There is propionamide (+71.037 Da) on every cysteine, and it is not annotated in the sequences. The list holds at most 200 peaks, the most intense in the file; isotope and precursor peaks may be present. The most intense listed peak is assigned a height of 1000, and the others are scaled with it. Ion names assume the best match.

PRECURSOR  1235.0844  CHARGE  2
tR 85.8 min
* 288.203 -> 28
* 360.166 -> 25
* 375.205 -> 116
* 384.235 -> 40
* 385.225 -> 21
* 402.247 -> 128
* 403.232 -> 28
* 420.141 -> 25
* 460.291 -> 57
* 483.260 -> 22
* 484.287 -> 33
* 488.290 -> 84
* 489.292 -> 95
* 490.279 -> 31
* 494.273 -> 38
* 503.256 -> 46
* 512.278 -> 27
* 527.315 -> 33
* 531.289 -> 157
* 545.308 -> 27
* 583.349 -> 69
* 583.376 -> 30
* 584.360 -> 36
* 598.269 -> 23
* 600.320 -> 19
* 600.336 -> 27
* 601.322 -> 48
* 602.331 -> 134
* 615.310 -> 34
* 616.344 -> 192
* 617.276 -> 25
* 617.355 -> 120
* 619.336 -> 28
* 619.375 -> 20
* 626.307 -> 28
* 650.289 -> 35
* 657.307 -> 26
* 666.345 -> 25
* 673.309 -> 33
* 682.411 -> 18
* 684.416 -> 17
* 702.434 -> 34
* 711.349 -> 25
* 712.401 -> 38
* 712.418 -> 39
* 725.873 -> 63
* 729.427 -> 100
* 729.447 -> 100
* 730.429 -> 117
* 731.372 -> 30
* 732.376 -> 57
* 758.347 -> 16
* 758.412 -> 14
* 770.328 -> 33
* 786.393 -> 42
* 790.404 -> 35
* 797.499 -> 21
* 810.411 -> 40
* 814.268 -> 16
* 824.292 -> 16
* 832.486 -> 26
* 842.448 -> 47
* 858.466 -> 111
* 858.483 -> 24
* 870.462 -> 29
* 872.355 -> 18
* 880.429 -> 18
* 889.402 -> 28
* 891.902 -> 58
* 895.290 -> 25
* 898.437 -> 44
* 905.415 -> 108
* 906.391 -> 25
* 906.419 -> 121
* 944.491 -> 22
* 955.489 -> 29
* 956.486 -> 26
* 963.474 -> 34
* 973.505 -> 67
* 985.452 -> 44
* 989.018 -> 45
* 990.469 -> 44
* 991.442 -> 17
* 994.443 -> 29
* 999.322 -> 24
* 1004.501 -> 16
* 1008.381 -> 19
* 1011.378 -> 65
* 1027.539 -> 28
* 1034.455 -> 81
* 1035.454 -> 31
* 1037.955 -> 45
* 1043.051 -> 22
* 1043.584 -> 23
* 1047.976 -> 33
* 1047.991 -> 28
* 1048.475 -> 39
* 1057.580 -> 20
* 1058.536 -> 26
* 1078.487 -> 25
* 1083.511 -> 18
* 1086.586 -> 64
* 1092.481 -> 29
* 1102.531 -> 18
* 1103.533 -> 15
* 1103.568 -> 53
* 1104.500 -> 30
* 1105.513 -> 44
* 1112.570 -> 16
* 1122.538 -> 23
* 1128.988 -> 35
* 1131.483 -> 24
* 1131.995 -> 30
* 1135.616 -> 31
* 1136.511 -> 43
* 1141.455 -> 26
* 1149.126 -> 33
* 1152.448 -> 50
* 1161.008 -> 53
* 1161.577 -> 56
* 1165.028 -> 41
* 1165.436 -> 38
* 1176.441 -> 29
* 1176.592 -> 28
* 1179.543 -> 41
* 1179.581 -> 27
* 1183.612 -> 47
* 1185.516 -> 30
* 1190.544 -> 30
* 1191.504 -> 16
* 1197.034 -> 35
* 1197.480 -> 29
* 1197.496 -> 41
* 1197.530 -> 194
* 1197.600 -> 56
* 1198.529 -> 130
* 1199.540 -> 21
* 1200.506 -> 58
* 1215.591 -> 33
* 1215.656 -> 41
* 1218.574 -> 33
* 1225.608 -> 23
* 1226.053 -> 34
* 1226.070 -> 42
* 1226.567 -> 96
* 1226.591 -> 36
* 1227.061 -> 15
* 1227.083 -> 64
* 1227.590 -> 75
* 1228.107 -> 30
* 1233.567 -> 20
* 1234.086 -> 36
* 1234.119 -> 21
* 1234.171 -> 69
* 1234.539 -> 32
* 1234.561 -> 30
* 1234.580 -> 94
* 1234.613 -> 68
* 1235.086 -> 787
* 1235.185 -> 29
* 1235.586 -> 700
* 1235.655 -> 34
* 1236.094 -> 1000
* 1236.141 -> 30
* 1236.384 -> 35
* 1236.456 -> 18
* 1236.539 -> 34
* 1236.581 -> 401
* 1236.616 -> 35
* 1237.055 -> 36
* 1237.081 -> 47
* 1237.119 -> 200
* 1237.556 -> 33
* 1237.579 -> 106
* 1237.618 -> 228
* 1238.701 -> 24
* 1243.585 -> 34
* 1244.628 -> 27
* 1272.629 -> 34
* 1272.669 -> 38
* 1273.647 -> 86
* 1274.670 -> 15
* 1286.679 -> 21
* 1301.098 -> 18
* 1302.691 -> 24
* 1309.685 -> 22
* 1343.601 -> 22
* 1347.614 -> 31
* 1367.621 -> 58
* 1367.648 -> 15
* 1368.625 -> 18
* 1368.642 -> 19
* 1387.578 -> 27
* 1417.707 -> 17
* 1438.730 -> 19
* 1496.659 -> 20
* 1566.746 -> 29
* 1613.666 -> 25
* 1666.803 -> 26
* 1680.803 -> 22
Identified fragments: 288.203 y(2), 375.205 b(3), 384.235 y(3)-H2O, 385.225 y(3)-NH3, 402.247 y(3), 460.291 a(4), 488.290 b(4), 531.289 y(4), 602.331 y(5), 616.344 b(5), 712.401 b(6)-NH3, 729.427 b(6), 731.372 y(6), 858.466 b(7), 905.415 y(7), 906.419 y(7)+i, 955.489 b(8)-H2O, 956.486 b(8)-H2O+i, 973.505 b(8), 991.442 y(16)^2, 1034.455 y(8), 1035.454 y(8)+i, 1047.991 y(17)^2, 1102.531 b(9), 1103.533 b(9)+i, 1197.530 y(9), 1198.529 y(9)+i, 1199.540 y(9)+2i, 1226.070 precursor-H2O^2, 1226.567 precursor-NH3^2, 1227.061 precursor-NH3^2+i, 1235.086 precursor^2, 1235.586 precursor^2+i, 1236.094 precursor^2+2i, 1272.629 b(11), 1367.621 y(11), 1368.625 y(11)+i, 1417.707 b(12)-H2O, 1496.659 y(12)
Top hit: IFNIQLEDEGIYECEAENIR (prob. 99%)
Modified residues: only the fixed ones | Monoisotopic mass: 2468.1530 Da | Error: +0.5 ppm | Protein match: Contactin-1 (CNTN1, Q12860) | Residues: 297-316

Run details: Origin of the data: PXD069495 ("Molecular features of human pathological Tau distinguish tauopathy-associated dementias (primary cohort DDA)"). This sample is of Homo sapiens origin. Experimental condition: material: cerebral cortex; clinical group: chronic traumatic encephalopathy; extract: sarkosyl-insoluble fraction. Enzyme: trypsin. The peptides were measured on timsTOF Pro.